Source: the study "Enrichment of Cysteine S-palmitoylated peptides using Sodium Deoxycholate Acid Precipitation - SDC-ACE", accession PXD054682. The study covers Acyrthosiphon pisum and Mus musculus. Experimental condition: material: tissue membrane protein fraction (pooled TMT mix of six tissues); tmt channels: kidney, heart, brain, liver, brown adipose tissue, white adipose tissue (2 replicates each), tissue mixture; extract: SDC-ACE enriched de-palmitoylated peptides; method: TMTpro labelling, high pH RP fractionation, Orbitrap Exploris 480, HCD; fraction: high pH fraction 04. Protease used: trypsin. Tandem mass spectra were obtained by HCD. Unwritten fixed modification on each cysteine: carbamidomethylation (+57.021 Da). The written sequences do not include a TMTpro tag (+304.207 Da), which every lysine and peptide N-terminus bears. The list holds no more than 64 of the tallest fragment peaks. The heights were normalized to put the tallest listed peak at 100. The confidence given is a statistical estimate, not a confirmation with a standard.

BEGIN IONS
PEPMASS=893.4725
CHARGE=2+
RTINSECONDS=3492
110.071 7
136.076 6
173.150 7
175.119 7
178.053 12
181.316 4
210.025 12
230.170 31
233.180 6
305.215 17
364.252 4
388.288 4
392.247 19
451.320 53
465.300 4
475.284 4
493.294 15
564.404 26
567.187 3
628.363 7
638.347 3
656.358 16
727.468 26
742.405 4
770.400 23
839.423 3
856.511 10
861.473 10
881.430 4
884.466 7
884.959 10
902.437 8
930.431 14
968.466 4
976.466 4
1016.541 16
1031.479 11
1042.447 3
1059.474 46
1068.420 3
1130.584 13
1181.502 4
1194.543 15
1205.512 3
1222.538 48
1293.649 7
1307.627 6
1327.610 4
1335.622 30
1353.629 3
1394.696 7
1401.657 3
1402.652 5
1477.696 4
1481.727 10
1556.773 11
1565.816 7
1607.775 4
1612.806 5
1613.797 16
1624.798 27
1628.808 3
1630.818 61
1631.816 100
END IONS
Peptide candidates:
* STYNCEYIK	0.99
Modifications: only the fixed ones
Formula: C67[13C]14H126N14[15N]4O24S
Backbone bonds with an ion: 8 of 8
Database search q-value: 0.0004
Taxon: Mus musculus
Neutral mass: 1784.930 Da
Order taken from the database: none
Fragment matches: y1 at 451.320, y2 at 564.404, y3 at 727.468, y4 at 856.511, y5 at 1016.541, y6 at 1130.584, y7 at 1293.649, y8 at 1394.696, b1 at 392.247, b2 at 493.294, b3 at 656.358, b4 at 770.400, b5 at 930.431, b6 at 1059.474, b7 at 1222.538, b8 at 1335.622, b2-H2O at 475.284, b3-H2O at 638.347, b6-NH3 at 1042.447, b7-NH3 at 1205.512, a1 at 364.252, a2 at 465.300, a3 at 628.363, a4 at 742.405, a5 at 902.437, a6 at 1031.479, a7 at 1194.543, a8 at 1307.627, prec-H2O++ at 884.466, prec-NH3++ at 884.959, int(YNCE) at 567.187, imm(Y) at 136.076, intact tag at 305.215